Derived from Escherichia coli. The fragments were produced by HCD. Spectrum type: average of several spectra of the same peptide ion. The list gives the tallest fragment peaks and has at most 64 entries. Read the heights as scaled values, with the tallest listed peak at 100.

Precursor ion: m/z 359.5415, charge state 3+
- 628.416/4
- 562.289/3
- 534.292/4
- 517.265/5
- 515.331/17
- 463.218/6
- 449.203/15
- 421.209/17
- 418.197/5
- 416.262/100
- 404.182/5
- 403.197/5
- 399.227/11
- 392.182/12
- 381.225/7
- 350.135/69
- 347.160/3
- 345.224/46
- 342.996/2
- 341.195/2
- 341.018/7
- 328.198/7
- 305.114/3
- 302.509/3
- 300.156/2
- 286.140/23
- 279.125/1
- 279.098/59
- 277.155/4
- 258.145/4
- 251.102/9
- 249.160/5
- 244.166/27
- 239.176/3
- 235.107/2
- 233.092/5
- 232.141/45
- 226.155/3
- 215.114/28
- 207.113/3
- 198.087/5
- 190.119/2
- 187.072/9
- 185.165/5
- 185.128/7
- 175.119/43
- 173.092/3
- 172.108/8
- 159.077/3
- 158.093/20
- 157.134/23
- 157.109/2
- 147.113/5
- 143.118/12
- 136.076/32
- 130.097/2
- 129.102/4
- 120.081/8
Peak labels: y1 at 175.12, y2 at 232.14, y3 at 345.22, y4 at 416.26, y5 at 515.33, y6 at 628.42, b2 at 279.10, b3 at 350.14, b4 at 449.20, b5 at 562.29, y1-H2O at 157.11, y1-NH3 at 158.09, y2-NH3 at 215.11, y3-NH3 at 328.20, a2 at 251.10, a4 at 421.21, a5 at 534.29, internal AI-CO at 157.13, internal DA-CO at 159.08, internal AI at 185.13, internal DA at 187.07, internal DAV at 286.14, internal DAVL at 399.23, immonium Y at 136.08
Putative peptide: YDAVLVAIGR (near certain)
Elemental formula: C49H81N13O14
Calculated monoisotopic mass: 1075.6026 Da
Intensity explained: 77%
Protein: Dihydrolipoyl dehydrogenase (lpdA, P0A9P0)
Residues: 264-273
Species: Escherichia coli